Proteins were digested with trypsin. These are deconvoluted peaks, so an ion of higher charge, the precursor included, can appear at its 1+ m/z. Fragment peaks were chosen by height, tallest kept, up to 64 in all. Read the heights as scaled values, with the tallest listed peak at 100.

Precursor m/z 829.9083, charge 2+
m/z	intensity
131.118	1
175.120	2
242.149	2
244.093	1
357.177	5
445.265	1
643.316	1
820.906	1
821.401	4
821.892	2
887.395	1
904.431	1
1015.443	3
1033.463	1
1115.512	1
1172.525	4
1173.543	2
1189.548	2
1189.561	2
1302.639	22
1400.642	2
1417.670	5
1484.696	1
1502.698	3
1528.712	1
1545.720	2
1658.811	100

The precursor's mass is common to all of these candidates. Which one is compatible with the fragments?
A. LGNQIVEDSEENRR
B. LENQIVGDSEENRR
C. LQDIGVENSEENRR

C, which is LQDIGVENSEENRR. The number of matched b and y ions is 4 for A, 6 for B and 11 for C.

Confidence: very strong, 99%
Assignments:
mz,ion
175.12,y1
242.15,b2
357.18,b3
445.27,y3
643.32,y11-NH3^2+
820.91,precursor-H2O^2+
821.40,precursor-NH3^2+
887.40,y7-NH3
904.43,y7
1015.44,y8-H2O
1033.46,y8
1115.51,y9-NH3
1172.53,y10-NH3
1189.56,y10
1302.64,y11
1400.64,y12-NH3
1417.67,y12
1484.70,b13
1528.71,y13-NH3
1545.72,y13
1658.81,precursor